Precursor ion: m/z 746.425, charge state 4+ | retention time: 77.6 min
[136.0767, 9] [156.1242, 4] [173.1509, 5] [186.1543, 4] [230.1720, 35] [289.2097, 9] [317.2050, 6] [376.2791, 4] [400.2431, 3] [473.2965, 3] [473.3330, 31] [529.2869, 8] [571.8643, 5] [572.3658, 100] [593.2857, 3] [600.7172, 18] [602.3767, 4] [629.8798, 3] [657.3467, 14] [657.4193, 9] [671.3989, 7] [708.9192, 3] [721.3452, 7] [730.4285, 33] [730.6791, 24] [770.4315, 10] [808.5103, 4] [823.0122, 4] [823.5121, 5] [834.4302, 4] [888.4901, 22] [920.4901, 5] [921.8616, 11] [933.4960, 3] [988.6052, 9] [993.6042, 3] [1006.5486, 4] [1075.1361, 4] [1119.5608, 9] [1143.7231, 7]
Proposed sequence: [TMT6plex]-SM[Oxidation]EQIYADAIK[TMT6plex]DPSK[TMT6plex]EPK[TMT6plex] [confident]
PTMs: a TMT 6/10/11-plex tag on the N-terminus, oxidation on M2, a TMT 6/10/11-plex tag on K11, a TMT 6/10/11-plex tag on K15 and a TMT 6/10/11-plex tag on K18
Elemental formula: C121[13C]16H224N26[15N]4O40S
Share of listed intensity explained: 83%
Cleavages seen: 12 of 17
From protein: CO-methylating acetyl-CoA synthase (Dhaf_2797, B8FXA2)
Organism: Desulfitobacterium hafniense
Neutral mass: 2981.671 Da
Residues the ladder does not order: M2-E3, A7-D8, A9-I10, P13-K15
Labelled peaks:
- y1 +K[TMT6plex], 376.2791
- y2 +P, 473.3330
- y3 +E, 602.3767
- y6 +PSK[TMT6plex], 1143.7231
- y6 2+, 572.3658
- y7 2+ +D, 629.8798
- y8 2+ +K[TMT6plex], 808.5103
- y10 3+ +AI, 600.7172
- y12 2+ +AD, 993.6042
- y13 2+ +Y, 1075.1361
- b1 +[TMT6plex]-S, 317.2050
- b3 +M[Oxidation]E, 593.2857
- b4 +Q, 721.3452
- b5 +I, 834.4302
- b12 2+, 920.4901
- b2-CH4SO, 400.2431
- b3-CH4SO, 529.2869
- b4-CH4SO, 657.3467
- b5-CH4SO, 770.4315
- b6-CH4SO, 933.4960
- b8-CH4SO, 1119.5608
- a1, 289.2097
- precursor-CH4SO 4+, 730.4285
- internal-K[TMT6plex]D, 473.2965
- internal-DAIK[TMT6plex], 657.4193
- internal-PSK[TMT6plex]E, 671.3989
- immonium Y, 136.0767
- tag ion, 230.1720
- precursor-CH4SO 4+ 13C, 730.6791

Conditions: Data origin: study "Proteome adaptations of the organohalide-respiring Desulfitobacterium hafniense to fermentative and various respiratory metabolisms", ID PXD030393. The sample was taken from Desulfitobacterium hafniense DCB-2. Conditions of this sample: strain: DCB-2; material: cells; extract: OFF-Gel peptide fraction; fraction: 03. Protease for the digest: trypsin. MS instrument: Orbitrap Fusion Lumos | fragmentation: HCD.